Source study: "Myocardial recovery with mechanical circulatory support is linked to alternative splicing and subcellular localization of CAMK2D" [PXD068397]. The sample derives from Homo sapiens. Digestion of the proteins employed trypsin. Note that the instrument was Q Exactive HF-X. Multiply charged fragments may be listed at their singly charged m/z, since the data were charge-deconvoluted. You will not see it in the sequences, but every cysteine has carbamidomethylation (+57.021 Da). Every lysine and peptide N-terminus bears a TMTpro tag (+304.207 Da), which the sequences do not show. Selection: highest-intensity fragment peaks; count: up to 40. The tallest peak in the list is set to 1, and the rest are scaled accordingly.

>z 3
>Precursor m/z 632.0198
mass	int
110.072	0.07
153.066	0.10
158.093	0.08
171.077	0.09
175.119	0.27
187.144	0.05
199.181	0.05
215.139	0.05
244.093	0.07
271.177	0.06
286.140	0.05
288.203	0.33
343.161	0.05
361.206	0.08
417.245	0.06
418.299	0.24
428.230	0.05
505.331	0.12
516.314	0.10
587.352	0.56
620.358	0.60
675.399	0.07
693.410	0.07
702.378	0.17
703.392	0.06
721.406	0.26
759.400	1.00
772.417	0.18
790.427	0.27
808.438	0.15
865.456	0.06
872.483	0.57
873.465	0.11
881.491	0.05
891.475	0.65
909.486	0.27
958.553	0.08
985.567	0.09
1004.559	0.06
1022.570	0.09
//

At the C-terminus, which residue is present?
R = arginine.

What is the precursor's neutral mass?
1893.038 Da, i.e. (m/z − 1.00728) × 3.

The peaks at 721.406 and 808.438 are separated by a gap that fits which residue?
Subtraction gives 87.032, which matches the residue mass of serine (S) (87.032).

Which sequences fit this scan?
{"LSDTSTLIGDAVELR": 0.99}

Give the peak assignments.
759.400 (y7), 891.475 (b6-H2O), 620.358 (b3), 872.483 (y8), 587.352 (y5), 288.203 (y2), 790.427 (b5-H2O), 175.119 (y1), 909.486 (b6), 721.406 (b4), 418.299 (b1), 702.378 (y6), 808.438 (b5), 505.331 (b2), 516.314 (y4), 985.567 (y9), 1022.570 (b7), 158.093 (y1-NH3), 244.093 (internal GDA), 693.410 (a4), 417.245 (y3), 1004.559 (b7-H2O), 271.177 (y2-NH3), 703.392 (b4-H2O), 187.144 (internal TL-CO), 215.139 (internal TL), 881.491 (a6), 286.140 (internal IGD), 343.161 (internal GDAV), 428.230 (y8-NH3^2+)

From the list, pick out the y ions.
y1, y2, y3, y4, y5, y6, y7, y8 and y9.